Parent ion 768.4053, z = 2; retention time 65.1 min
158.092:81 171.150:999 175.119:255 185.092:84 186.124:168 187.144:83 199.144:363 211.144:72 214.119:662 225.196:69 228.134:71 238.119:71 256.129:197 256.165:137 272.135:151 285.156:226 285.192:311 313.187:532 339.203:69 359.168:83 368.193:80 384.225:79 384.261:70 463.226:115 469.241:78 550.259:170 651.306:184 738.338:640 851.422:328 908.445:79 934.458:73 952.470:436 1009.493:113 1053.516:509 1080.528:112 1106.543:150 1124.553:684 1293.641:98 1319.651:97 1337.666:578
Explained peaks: 175.119 -> y1, 463.226 -> y4, 550.259 -> y5, 651.306 -> y6, 738.338 -> y7, 851.422 -> y8, 952.470 -> y9, 1053.516 -> y10, 1124.553 -> y11, 1337.666 -> y14, 199.144 -> b2, 256.165 -> b3, 313.187 -> b4, 158.092 -> y1-NH3, 272.135 -> y2-NH3, 359.168 -> y3-NH3, 934.458 -> y9-H2O, 1106.543 -> y11-H2O, 1319.651 -> y14-H2O, 171.150 -> a2, 285.192 -> a4, 214.119 -> internal VGG, 228.134 -> internal GVA, 285.156 -> internal GGVA
Possible sequences:
  VVGGVATTISTSSSNR, near certain
Modified residues: none
Formula: C62H110N20O25
Precursor error: +0.6 ppm
Intensity explained: 84%
Cleavages seen: 12 of 15
Source protein: Hemicentin (MGAL_10B047027, A0A8B6FU41)
Protein positions: 1078-1093
Observed mass: 1534.796 Da
Residues the ladder does not order: S13-N15

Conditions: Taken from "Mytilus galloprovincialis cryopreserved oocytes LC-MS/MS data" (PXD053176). Organism(s): Mytilus galloprovincialis. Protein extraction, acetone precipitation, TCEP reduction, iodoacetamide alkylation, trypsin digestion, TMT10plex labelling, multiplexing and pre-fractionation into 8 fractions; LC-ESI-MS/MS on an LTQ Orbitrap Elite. Experimental condition: material: oocytes; multiplexed conditions: seawater control, DMSO 1.5 M, ethylene glycol 1.5 M, each cryoprotectant with flash freezing or monitored slow freezing; fraction: 3. Cleaved with trypsin. MS used: LTQ Orbitrap Elite.